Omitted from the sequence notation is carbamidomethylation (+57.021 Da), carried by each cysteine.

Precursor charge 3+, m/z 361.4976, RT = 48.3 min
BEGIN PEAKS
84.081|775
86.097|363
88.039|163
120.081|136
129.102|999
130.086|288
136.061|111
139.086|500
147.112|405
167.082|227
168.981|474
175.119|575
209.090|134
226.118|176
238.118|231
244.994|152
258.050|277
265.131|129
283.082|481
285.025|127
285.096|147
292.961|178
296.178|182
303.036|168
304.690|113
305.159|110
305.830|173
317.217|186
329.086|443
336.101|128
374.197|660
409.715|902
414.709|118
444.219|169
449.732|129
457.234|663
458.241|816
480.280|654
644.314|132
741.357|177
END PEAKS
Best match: S(ph)PAFRGPDR
Confidence in the match: 99%
Mods: phosphorylation on S1; Theoretical neutral mass: 1081.4706 Da; Bonds covered: 5 of 8; Measured neutral mass: 1081.471 Da; Residues whose order the peaks leave open: F4-R5, G6-D8
Marked peaks: 88.039 = imm(D) | 120.081 = imm(F) | 167.082 = b2-98 | 175.119 = y1 | 238.118 = b3-98 | 305.830 = y8^3 | 374.197 = y6^2 | 409.715 = y7^2 | 444.219 = y4 | 449.732 = y8-17^2 | 458.241 = y8^2

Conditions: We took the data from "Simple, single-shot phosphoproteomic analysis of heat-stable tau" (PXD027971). Organisms in this study: Macaca mulatta and Rattus norvegicus. Protease: trypsin. Spectra from Q Exactive.